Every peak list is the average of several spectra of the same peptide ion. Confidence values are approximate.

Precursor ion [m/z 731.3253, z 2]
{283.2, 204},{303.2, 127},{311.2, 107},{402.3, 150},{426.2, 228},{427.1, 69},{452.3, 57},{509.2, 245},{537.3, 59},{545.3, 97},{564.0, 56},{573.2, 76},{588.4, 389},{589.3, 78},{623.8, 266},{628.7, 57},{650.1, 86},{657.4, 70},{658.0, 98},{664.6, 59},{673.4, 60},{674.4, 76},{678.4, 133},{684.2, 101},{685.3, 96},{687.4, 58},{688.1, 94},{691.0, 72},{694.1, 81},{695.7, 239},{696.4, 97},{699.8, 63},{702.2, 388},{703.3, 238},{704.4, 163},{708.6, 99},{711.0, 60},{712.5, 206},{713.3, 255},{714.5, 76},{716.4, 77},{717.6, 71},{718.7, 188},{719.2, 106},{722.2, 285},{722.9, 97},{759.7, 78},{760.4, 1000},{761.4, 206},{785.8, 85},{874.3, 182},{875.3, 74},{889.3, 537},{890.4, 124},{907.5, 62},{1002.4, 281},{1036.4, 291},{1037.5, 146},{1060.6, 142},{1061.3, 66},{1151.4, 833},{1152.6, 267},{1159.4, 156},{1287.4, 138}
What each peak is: 303.2 [y2+ +QR] | 402.3 [y3+ +V] | 588.4 [y4+ +W] | 760.4 [y6+ +GD] | 889.3 [y7+ +E] | 1036.4 [y8+ +F] | 1151.4 [y9+ +D] | 650.1 [y10++ +F] | 311.2 [b2+ +YF] | 426.2 [b3+ +D] | 573.2 [b4+ +F] | 702.2 [b5+ +E] | 874.3 [b7+ +GD] | 1159.4 [b9+ +WV] | 1287.4 [b10+ +Q] | 684.2 [b5-H2O+] | 283.2 [a2+] | 545.3 [a4+] | 722.2 [prec-H2O++] | 427.1 [b3+ isotope] | 589.3 [y4+ isotope] | 761.4 [y6+ isotope] | 875.3 [b7+ isotope] | 890.4 [y7+ isotope] | 1037.5 [y8+ isotope] | 1152.6 [y9+ isotope]
Putative peptide: YFDFEGDWVQR
Probability: 99%
Lower-ranked matches: -
Mods: none
Elemental formula: C69H88N16O20
Monoisotopic mass: 1460.6361 Da
Protein match: General negative regulator of transcription subunit 3 (not3, O13870)
Taxon: Schizosaccharomyces pombe
Order not fixed by the main ion series: G6-D7

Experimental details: The biological source of the sample is Schizosaccharomyces pombe. The technique used to fragment the peptides was CID. Fragment m/z values are accurate only to about 0.5.